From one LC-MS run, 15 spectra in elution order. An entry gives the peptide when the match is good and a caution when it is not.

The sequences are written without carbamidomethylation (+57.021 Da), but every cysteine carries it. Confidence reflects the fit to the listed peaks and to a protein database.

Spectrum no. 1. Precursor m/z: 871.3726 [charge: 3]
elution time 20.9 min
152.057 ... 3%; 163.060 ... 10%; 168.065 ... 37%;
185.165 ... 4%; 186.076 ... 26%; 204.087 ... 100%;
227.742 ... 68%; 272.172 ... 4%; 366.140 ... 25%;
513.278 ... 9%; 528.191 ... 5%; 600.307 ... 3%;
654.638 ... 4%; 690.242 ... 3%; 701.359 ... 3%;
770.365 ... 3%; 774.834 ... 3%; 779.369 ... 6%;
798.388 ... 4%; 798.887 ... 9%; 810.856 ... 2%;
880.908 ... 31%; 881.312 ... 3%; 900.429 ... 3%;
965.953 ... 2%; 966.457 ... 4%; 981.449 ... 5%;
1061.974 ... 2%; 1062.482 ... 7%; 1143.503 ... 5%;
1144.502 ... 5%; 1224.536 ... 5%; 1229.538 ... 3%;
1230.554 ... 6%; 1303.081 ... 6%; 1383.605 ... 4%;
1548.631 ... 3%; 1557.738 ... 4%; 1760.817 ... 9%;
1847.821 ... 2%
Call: VICTGPN(HexNAc2Hex4)DTSPGSPR
Posterior probability: 90%
Modified residues: an N-glycan of composition HexNAc2Hex4 on N7
Explained peaks:
272.172: y2
513.278: y5
600.307: y6
701.359: y7
1383.605: b14
798.388: y8-H2O
185.165: a2
168.065: oxonium HexNAc-2H2O
186.076: oxonium HexNAc-H2O
204.087: oxonium HexNAc
366.140: oxonium HexHexNAc
528.191: oxonium Hex2HexNAc
779.369: Y0++
880.908: Y1++
1144.502: Y4++
1557.738: Y0
1760.817: Y1

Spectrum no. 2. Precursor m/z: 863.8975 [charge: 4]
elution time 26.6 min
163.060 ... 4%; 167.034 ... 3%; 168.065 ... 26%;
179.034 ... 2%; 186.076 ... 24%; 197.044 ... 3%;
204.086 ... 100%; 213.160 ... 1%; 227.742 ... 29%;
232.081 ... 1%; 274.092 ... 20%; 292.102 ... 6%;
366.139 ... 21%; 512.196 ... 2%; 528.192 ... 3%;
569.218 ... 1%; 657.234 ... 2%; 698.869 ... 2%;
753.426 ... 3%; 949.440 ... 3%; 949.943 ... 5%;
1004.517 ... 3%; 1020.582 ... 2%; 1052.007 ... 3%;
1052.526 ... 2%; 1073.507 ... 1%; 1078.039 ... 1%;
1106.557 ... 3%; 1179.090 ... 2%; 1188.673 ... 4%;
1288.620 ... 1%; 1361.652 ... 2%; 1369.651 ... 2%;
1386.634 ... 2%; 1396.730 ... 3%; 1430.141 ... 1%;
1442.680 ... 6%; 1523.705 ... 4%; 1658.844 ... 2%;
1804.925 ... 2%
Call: GNLSSSAPAPAVPTALHSK with an N-glycan of about 1648 Da, composition not settled
Posterior probability: 90%
Explained peaks:
753.426: y7
1020.582: y10
1188.673: y12
1052.526: b12
1658.844: b18
168.065: oxonium HexNAc-2H2O
186.076: oxonium HexNAc-H2O
204.086: oxonium HexNAc
366.139: oxonium HexHexNAc
512.196: oxonium HexHexNAcFuc
528.192: oxonium Hex2HexNAc
1004.517: Y1++
1179.090: Y2+Fuc++

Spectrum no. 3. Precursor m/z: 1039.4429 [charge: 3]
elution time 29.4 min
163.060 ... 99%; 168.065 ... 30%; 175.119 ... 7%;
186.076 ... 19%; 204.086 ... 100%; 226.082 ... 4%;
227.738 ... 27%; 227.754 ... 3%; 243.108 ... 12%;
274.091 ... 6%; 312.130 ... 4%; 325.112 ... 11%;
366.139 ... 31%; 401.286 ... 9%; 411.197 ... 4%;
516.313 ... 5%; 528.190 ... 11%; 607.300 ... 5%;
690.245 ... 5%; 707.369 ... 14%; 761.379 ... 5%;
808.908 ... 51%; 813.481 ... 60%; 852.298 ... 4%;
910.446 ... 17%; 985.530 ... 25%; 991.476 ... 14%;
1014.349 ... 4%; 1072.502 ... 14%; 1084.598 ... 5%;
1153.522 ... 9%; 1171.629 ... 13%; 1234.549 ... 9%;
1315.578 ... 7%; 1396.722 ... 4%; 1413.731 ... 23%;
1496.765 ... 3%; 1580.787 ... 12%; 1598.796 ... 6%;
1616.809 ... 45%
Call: NQSVGDPTVDLIR plus an N-glycan near 1703 Da; its composition is open
Posterior probability: 90%
Explained peaks:
175.119: y1
401.286: y3
516.313: y4
813.481: y7
985.530: y9
1084.598: y10
1171.629: y11
243.108: b2
226.082: b2-NH3
312.130: b3-H2O
411.197: b4-H2O
168.065: oxonium HexNAc-2H2O
186.076: oxonium HexNAc-H2O
204.086: oxonium HexNAc
366.139: oxonium HexHexNAc
528.190: oxonium Hex2HexNAc
607.300: Y2+++
707.369: Y0++
808.908: Y1++
910.446: Y2++
991.476: Y3++
1072.502: Y4++
1153.522: Y5++
1413.731: Y0
1616.809: Y1

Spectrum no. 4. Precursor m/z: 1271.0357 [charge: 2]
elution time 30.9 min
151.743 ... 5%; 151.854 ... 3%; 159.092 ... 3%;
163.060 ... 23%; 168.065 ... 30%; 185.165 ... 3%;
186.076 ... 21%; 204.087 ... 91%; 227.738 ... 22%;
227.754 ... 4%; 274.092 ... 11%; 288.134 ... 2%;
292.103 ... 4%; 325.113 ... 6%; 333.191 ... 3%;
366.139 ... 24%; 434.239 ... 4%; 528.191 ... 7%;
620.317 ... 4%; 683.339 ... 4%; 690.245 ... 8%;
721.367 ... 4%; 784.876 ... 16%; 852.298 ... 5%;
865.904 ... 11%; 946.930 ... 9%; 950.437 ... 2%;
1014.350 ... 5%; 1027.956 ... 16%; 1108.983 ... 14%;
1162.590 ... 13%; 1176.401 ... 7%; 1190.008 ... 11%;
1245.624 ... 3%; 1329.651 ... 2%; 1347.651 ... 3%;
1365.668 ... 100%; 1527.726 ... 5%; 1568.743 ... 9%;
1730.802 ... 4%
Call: VINDTWTWK carrying about 1378 Da of N-glycan of unsettled composition
Posterior probability: 90%
Explained peaks:
333.191: y2
434.239: y3
620.317: y4
721.367: y5
950.437: y7
185.165: a2
168.065: oxonium HexNAc-2H2O
186.076: oxonium HexNAc-H2O
204.087: oxonium HexNAc
366.139: oxonium HexHexNAc
528.191: oxonium Hex2HexNAc
683.339: Y1++
784.876: Y2++
865.904: Y3++
946.930: Y4++
1027.956: Y5++
1162.590: Y0
1365.668: Y1
1568.743: Y2
1730.802: Y3
288.134: internal-TW
159.092: imm. W

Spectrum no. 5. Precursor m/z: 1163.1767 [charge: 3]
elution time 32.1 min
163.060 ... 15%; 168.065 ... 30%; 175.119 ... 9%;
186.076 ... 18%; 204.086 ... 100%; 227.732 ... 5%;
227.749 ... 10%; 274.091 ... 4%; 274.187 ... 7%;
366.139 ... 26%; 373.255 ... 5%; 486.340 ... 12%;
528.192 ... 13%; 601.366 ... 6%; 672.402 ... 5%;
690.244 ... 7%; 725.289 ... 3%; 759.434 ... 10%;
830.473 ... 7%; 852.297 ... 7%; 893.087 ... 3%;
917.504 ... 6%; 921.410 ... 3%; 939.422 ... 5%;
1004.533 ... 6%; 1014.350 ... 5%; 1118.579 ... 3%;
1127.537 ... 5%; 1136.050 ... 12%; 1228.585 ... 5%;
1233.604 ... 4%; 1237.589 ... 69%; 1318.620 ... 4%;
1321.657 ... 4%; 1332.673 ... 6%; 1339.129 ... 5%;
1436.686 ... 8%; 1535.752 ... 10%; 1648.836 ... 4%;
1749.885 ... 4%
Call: YTCTAQTIVDNSSASADLVVR plus an N-glycan near 1216 Da; its composition is open
Posterior probability: 90%
Explained peaks:
175.119: y1
274.187: y2
373.255: y3
486.340: y4
601.366: y5
672.402: y6
759.434: y7
830.473: y8
917.504: y9
1004.533: y10
1118.579: y11
1233.604: y12
1332.673: y13
725.289: b6
939.422: b8
921.410: b8-H2O
168.065: oxonium HexNAc-2H2O
186.076: oxonium HexNAc-H2O
204.086: oxonium HexNAc
366.139: oxonium HexHexNAc
528.192: oxonium Hex2HexNAc
893.087: Y2+++
1136.050: Y0++
1237.589: Y1++
1339.129: Y2++

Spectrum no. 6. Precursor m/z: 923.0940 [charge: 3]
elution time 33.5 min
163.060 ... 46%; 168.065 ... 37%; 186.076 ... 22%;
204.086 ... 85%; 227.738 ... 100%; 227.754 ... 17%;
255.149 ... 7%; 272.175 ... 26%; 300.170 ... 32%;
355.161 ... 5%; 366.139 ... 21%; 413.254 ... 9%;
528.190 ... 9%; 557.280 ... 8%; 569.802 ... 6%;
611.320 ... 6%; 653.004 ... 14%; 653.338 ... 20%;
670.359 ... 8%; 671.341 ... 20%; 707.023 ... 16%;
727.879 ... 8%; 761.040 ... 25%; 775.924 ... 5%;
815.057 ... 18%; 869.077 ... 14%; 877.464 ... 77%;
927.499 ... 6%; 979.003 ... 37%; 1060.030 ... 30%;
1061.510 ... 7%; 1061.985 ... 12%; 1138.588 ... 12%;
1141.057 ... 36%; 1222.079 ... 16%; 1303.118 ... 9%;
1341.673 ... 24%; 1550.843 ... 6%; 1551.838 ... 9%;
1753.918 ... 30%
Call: WLLPN(HexNAc2Hex5)GTVLSHASR
Posterior probability: 90%
Modified residues: an N-glycan of composition HexNAc2Hex5 on N5
Explained peaks:
557.280: y5
670.359: y6
927.499: y9
1138.588: y11
569.802: y11++
300.170: b2
413.254: b3
653.338: y6-NH3
272.175: a2
168.065: oxonium HexNAc-2H2O
186.076: oxonium HexNAc-H2O
204.086: oxonium HexNAc
366.139: oxonium HexHexNAc
528.190: oxonium Hex2HexNAc
653.004: Y2+++
707.023: Y3+++
761.040: Y4+++
775.924: Y0++
815.057: Y5+++
877.464: Y1++
979.003: Y2++
1060.030: Y3++
1141.057: Y4++
1222.079: Y5++
1550.843: Y0
1753.918: Y1
1551.838: Y0 M+1

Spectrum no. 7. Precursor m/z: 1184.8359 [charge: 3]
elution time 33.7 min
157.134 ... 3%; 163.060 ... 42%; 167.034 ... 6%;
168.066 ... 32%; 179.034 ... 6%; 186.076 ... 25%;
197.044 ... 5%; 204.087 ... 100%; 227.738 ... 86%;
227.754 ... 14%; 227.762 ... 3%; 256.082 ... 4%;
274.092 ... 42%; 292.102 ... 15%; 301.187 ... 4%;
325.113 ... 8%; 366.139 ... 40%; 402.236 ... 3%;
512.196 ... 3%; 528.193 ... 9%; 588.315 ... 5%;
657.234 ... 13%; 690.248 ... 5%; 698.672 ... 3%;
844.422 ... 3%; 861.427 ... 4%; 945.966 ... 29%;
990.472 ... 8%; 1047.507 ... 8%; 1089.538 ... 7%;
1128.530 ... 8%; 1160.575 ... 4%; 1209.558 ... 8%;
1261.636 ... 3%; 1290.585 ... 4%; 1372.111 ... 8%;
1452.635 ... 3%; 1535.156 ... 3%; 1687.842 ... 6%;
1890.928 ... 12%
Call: AINQTAVECIWTGPK with an N-glycan of about 1865 Da, composition not settled
Posterior probability: 90%
Explained peaks:
301.187: y3
402.236: y4
588.315: y5
861.427: y7
990.472: y8
1089.538: y9
1160.575: y10
1261.636: y11
157.134: a2
168.066: oxonium HexNAc-2H2O
186.076: oxonium HexNAc-H2O
204.087: oxonium HexNAc
366.139: oxonium HexHexNAc
528.193: oxonium Hex2HexNAc
698.672: Y2+++
844.422: Y0++
945.966: Y1++
1047.507: Y2++
1128.530: Y3++
1209.558: Y4++
1290.585: Y5++
1687.842: Y0
1890.928: Y1

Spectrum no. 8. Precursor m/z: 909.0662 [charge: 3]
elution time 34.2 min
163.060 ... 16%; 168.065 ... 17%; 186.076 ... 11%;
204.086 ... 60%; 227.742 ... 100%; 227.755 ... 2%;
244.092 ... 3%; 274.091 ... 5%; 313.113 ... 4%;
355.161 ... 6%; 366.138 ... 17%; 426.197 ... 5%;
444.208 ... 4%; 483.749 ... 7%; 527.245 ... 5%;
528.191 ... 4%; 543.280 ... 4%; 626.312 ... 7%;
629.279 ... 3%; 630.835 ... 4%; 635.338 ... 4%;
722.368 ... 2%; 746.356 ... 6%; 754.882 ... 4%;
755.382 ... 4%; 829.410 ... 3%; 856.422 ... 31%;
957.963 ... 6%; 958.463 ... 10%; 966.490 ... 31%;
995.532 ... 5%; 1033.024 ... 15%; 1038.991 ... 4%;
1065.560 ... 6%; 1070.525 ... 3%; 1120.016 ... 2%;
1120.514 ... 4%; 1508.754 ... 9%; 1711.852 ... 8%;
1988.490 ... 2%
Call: N(HexNAc2Hex5)ESIVPFSPYEVK
Posterior probability: 90%
Modified residues: an N-glycan of composition HexNAc2Hex5 on N1
Explained peaks:
635.338: y5
722.368: y6
966.490: y8
483.749: y8++
1065.560: y9
244.092: b2
444.208: b4
543.280: b5
313.113: b3-H2O
426.197: b4-H2O
856.422: b8-H2O
168.065: oxonium HexNAc-2H2O
186.076: oxonium HexNAc-H2O
204.086: oxonium HexNAc
366.138: oxonium HexHexNAc
528.191: oxonium Hex2HexNAc
754.882: Y0++
957.963: Y2++
1038.991: Y3++
1120.016: Y4++
1508.754: Y0
1711.852: Y1
755.382: Y0++ M+1
958.463: Y2++ M+1
1120.514: Y4++ M+1

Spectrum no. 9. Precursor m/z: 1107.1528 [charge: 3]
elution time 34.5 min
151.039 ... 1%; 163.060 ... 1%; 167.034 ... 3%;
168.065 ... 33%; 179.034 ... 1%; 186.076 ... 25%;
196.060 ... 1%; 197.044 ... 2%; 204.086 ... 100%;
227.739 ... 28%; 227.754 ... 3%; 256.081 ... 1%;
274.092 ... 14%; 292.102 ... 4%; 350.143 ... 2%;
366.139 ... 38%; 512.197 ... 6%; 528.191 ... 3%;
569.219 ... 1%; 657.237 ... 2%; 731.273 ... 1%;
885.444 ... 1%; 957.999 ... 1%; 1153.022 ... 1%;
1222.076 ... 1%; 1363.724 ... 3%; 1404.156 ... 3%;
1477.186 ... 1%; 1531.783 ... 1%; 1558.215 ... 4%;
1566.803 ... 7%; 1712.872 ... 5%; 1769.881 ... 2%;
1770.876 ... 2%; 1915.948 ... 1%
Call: no confident match

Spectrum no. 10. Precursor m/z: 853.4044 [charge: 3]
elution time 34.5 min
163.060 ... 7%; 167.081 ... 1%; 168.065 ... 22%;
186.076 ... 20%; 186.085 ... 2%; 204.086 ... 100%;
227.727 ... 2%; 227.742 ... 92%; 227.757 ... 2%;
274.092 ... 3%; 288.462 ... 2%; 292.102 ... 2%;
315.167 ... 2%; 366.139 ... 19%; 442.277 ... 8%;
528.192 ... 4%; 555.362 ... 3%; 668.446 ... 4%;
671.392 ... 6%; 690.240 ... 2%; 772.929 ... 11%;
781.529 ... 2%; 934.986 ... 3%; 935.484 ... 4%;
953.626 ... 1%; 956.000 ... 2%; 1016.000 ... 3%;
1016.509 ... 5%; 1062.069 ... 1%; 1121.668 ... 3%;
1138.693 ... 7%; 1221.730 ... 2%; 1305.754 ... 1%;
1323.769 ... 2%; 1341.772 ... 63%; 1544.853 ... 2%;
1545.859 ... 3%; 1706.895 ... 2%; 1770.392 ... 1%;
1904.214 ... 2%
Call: ANATLLLGPLR carrying about 1420 Da of N-glycan of unsettled composition
Posterior probability: 90%
Explained peaks:
442.277: y4
555.362: y5
668.446: y6
781.529: y7
186.085: b2
168.065: oxonium HexNAc-2H2O
186.076: oxonium HexNAc-H2O
204.086: oxonium HexNAc
366.139: oxonium HexHexNAc
528.192: oxonium Hex2HexNAc
671.392: Y1++
772.929: Y2++
934.986: Y4++
1016.000: Y5++
1138.693: Y0
1341.772: Y1
1544.853: Y2
1706.895: Y3
935.484: Y4++ M+1
1016.509: Y5++ M+1
1545.859: Y2 M+1

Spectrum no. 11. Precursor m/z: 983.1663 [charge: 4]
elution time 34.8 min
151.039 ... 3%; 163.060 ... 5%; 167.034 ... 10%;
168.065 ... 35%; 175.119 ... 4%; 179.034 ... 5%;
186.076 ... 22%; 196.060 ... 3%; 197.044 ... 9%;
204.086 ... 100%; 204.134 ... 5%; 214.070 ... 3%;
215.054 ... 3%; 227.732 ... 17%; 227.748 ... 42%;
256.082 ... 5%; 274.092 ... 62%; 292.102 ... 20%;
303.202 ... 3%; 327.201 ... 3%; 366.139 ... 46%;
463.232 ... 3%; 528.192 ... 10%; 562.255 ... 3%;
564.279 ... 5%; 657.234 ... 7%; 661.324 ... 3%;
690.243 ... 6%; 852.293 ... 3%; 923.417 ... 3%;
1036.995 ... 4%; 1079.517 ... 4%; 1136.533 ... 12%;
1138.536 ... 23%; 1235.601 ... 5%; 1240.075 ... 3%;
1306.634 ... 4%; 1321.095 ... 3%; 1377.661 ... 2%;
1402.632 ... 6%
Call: VINFYAGANQSMNVTCVGK plus an N-glycan near 1857 Da; its composition is open
Posterior probability: 90%
Explained peaks:
204.134: y2
303.202: y3
463.232: y4
564.279: y5
327.201: b3
168.065: oxonium HexNAc-2H2O
186.076: oxonium HexNAc-H2O
204.086: oxonium HexNAc
274.092: oxonium NeuAc-H2O
292.102: oxonium NeuAc
366.139: oxonium HexHexNAc
528.192: oxonium Hex2HexNAc
657.234: oxonium HexHexNAcNeuAc
1036.995: Y0++
1138.536: Y1++
1240.075: Y2++
1321.095: Y3++

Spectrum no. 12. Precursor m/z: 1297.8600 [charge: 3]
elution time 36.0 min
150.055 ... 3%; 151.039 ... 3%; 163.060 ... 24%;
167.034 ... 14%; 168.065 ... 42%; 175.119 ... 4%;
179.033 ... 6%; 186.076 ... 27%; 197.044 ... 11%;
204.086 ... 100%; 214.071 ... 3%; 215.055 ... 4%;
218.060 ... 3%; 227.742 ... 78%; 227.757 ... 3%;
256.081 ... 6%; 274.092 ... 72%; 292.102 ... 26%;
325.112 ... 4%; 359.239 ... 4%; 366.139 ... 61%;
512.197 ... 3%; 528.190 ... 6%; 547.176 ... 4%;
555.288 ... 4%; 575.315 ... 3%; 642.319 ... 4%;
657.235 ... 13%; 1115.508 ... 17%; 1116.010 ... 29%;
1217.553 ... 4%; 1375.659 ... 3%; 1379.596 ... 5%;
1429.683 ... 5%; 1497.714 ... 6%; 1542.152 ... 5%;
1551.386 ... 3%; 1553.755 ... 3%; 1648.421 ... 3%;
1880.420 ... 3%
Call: no reliable match

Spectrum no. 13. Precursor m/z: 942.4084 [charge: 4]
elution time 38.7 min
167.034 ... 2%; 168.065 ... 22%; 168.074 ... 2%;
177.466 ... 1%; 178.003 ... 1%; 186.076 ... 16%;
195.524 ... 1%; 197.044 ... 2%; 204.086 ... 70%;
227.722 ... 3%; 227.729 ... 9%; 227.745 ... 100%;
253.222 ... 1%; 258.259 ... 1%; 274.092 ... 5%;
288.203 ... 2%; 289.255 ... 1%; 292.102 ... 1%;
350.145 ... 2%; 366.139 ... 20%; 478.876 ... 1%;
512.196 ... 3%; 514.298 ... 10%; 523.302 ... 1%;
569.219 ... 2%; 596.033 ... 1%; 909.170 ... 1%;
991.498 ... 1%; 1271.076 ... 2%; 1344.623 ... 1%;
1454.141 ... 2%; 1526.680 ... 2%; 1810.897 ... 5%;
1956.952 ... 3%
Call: no reliable match

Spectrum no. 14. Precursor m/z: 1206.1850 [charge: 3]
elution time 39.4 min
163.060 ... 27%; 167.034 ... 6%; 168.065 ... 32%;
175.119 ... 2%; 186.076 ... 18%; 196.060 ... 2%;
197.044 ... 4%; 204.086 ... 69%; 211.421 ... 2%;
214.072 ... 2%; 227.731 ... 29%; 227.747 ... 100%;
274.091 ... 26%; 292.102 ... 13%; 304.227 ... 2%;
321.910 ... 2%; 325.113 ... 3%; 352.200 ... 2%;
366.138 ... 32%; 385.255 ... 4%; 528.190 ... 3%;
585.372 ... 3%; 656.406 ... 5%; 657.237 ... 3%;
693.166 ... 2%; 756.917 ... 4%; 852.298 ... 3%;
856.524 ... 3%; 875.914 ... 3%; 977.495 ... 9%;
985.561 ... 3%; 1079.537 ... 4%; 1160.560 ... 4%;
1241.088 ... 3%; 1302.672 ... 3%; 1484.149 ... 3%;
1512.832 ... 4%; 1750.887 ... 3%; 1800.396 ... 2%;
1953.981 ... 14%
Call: DYYPINESLASLPLR plus an N-glycan near 1865 Da; its composition is open, taking the precursor as the M+1 isotope peak
Posterior probability: 90%
Explained peaks:
175.119: y1
385.255: y3
585.372: y5
656.406: y6
856.524: y8
985.561: y9
168.065: oxonium HexNAc-2H2O
186.076: oxonium HexNAc-H2O
204.086: oxonium HexNAc
366.138: oxonium HexHexNAc
528.190: oxonium Hex2HexNAc
977.495: Y1++
1241.088: Y4++
1750.887: Y0
1953.981: Y1

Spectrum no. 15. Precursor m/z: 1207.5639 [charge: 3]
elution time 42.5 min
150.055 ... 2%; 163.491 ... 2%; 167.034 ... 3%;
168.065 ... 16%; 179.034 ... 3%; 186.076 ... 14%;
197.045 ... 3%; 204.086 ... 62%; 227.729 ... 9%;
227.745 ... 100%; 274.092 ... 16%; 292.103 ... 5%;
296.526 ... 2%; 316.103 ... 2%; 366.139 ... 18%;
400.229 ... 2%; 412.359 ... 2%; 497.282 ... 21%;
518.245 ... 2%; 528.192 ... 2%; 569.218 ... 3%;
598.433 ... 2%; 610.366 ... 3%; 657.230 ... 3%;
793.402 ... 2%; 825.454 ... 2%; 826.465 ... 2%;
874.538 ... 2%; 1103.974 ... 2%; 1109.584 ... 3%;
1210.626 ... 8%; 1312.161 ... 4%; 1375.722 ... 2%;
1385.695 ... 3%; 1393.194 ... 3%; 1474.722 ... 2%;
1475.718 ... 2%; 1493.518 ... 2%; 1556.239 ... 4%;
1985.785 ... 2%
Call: IGPGEPLELLCNVSGALPPAGR with an N-glycan of about 1404 Da, composition not settled
Posterior probability: 90%
Explained peaks:
400.229: y4
497.282: y5
610.366: y6
825.454: y9
793.402: b8
168.065: oxonium HexNAc-2H2O
186.076: oxonium HexNAc-H2O
204.086: oxonium HexNAc
366.139: oxonium HexHexNAc
528.192: oxonium Hex2HexNAc
1210.626: Y1++
1312.161: Y2++
1393.194: Y3++

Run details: Digestion protease: trypsin. The peptide ions were fragmented by HCD.